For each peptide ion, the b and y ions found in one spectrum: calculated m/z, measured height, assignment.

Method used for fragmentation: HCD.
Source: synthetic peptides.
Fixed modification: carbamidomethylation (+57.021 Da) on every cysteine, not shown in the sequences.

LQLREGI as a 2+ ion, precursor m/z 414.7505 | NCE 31
- 132.102;70 y1
- 189.123;20 y2
- 242.150;110 b2
- 349.203;100 b6(2+)
- 474.267;210 y4
- 511.335;20 b4
- 587.351;999 y5
- 697.399;110 b6
- 715.410;549 y6

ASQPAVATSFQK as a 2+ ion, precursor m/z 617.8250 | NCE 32
- 147.113;30 y1
- 159.076;40 b2
- 275.171;30 y2
- 287.135;40 b3
- 384.188;10 b4
- 422.240;60 y3
- 455.225;10 b5
- 474.761;250 y9(2+)
- 509.272;120 y4
- 554.293;10 b6
- 610.320;140 y5
- 681.357;320 y6
- 780.425;180 y7
- 851.462;120 y8
- 948.515;999 y9

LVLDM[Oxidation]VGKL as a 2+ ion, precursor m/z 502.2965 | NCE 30
- 132.102;60 y1
- 213.160;569 b2
- 260.197;60 y2
- 317.218;120 y3
- 326.244;20 b3
- 396.220;90 y7(2+)
- 416.287;80 y4
- 445.754;20 y8(2+)
- 563.322;110 y5
- 588.306;20 b5
- 678.349;270 y6
- 687.375;10 b6
- 791.433;999 y7
- 872.491;10 b8
- 890.502;140 y8

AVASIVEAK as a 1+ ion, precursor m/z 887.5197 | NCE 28
- 147.113;60 y1
- 171.113;100 b2
- 218.150;230 y2
- 242.150;130 b3
- 329.182;769 b4
- 347.193;559 y3
- 442.266;759 b5
- 446.261;999 y4
- 541.334;400 b6
- 559.345;230 y5
- 646.377;390 y6
- 670.377;440 b7
- 717.414;370 y7
- 741.414;170 b8
- 816.483;30 y8

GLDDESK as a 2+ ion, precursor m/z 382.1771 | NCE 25
- 147.113;50 y1
- 171.113;180 b2
- 234.145;150 y2
- 286.140;10 b3
- 353.666;30 y6(2+)
- 363.187;60 y3
- 478.214;110 y4
- 593.241;999 y5

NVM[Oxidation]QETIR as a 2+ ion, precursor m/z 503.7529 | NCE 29
- 175.119;128 y1
- 214.119;244 b2
- 288.203;53 y2
- 361.154;85 b3
- 389.251;170 y3
- 397.197;213 y6(2+)
- 446.731;117 y7(2+)
- 518.293;244 y4
- 646.352;670 y5
- 793.387;999 y6
- 892.456;21 y7

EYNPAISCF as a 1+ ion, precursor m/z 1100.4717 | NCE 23
- 326.117;70 y2
- 407.156;120 b3
- 413.149;40 y3
- 504.209;30 b4
- 526.233;80 y4
- 575.246;450 b5
- 688.330;959 b6
- 694.323;999 y6
- 808.366;200 y7

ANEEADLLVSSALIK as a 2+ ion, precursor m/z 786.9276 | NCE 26
- 147.113;130 y1
- 186.087;310 b2
- 260.197;110 y2
- 315.130;300 b3
- 373.281;90 y3
- 444.173;230 b4
- 444.318;80 y4
- 515.210;140 b5
- 531.350;170 y5
- 618.382;849 y6
- 630.237;160 b6
- 694.388;70 y13(2+)
- 717.451;999 y7
- 743.321;220 b7
- 751.409;20 y14(2+)
- 830.535;989 y8
- 856.405;160 b8
- 943.619;430 y9
- 955.473;100 b9
- 1042.505;30 b10
- 1058.646;779 y10
- 1129.683;739 y11
- 1200.574;10 b12
- 1258.725;390 y12
- 1313.658;30 b13
- 1387.768;210 y13
- 1426.742;20 b14

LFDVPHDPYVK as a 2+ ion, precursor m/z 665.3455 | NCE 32
- 147.113;150 y1
- 246.181;140 y2
- 261.160;290 b2
- 376.187;999 b3
- 379.695;70 y6(2+)
- 409.245;40 y3
- 428.222;260 y7(2+)
- 475.255;20 b4
- 477.756;40 y8(2+)
- 506.297;849 y4
- 535.269;30 y9(2+)
- 608.803;50 y10(2+)
- 621.324;140 y5
- 758.383;120 y6
- 824.394;100 b7
- 855.436;909 y7
- 954.504;70 y8
- 1069.531;180 y9
- 1084.510;40 b9
- 1183.578;20 b10
- 1216.600;30 y10

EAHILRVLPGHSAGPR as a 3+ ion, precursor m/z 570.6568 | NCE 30
- 175.119;61 y1
- 201.087;24 b2
- 272.172;134 y2
- 312.664;353 y6(2+)
- 329.193;98 y3
- 338.146;378 b3
- 341.175;49 y7(2+)
- 360.711;256 b6(2+)
- 389.701;658 y8(2+)
- 400.230;219 y4
- 410.245;317 b7(2+)
- 446.243;49 y9(2+)
- 451.230;85 b4
- 466.787;292 b8(2+)
- 487.262;682 y5
- 515.314;24 b9(2+)
- 543.825;37 b10(2+)
- 573.828;146 y11(2+)
- 612.354;61 b11(2+)
- 624.321;122 y6
- 630.370;743 y12(2+)
- 655.870;37 b12(2+)
- 681.343;244 y7
- 686.912;938 y13(2+)
- 720.415;37 b6
- 755.442;317 y14(2+)
- 778.395;999 y8
- 790.960;24 y15(2+)
- 819.484;85 b7
- 891.480;49 y9
- 932.568;183 b8
- 990.548;24 y10
- 1086.642;110 b10

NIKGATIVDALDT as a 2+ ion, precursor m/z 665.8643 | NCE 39
- 120.066;508 y1
- 228.134;457 b2
- 235.092;610 y2
- 293.171;17 b6(2+)
- 348.177;17 y3
- 349.713;85 b7(2+)
- 356.229;119 b3
- 413.251;186 b4
- 456.761;119 b9(2+)
- 484.288;305 b5
- 585.336;796 b6
- 698.420;999 b7
- 797.488;119 b8
- 912.515;372 b9
- 983.552;102 b10

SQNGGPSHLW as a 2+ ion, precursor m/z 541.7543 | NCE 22
- 205.097;150 y1
- 216.098;699 b2
- 318.181;50 y2
- 330.141;80 b3
- 383.167;10 b8(2+)
- 387.162;40 b4
- 434.209;60 y8(2+)
- 439.709;40 b9(2+)
- 444.184;30 b5
- 455.240;30 y3
- 498.238;50 y9(2+)
- 639.325;160 y5
- 696.346;130 y6
- 753.368;300 y7
- 765.327;50 b8
- 867.411;999 y8
- 878.411;140 b9

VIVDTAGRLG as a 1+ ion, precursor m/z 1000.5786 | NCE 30
- 213.160;70 b2
- 345.224;20 y3
- 402.246;30 y4
- 427.255;40 b4
- 473.283;30 y5
- 528.303;30 b5
- 574.331;999 y6
- 599.340;40 b6
- 689.358;70 y7
- 812.462;220 b8
- 925.547;80 b9